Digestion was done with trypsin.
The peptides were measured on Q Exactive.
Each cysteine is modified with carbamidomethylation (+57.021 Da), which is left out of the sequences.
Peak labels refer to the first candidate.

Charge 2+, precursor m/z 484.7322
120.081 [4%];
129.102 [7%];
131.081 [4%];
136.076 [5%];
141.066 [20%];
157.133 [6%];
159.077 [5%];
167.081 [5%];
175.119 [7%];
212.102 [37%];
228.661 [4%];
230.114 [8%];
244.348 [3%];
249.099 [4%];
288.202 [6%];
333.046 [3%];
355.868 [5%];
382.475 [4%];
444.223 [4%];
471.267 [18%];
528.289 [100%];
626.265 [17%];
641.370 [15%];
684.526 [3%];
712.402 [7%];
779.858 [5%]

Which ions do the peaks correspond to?
- 131.081: a2
- 141.066: b2-H2O
- 159.077: b2
- 175.119: y1
- 212.102: b3-H2O
- 230.114: b3
- 288.202: y2
- 471.267: y5-H3PO4
- 528.289: y6-H3PO4
- 626.265: y6
- 641.370: y7-H3PO4

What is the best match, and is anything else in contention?
GTALGGGS[Phospho]IR - 99%

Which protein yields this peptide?
WAS/WASL-interacting protein family member 1 (WIPF1, O43516), residues 227 to 236.

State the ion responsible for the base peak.
m/z 528.289 = y6-H3PO4; the last 6 residues (GGGSIR), charge 1+ after loss of phosphoric acid.

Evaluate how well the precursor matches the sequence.
The computed m/z is 484.7317; the error is therefore +1.1 ppm.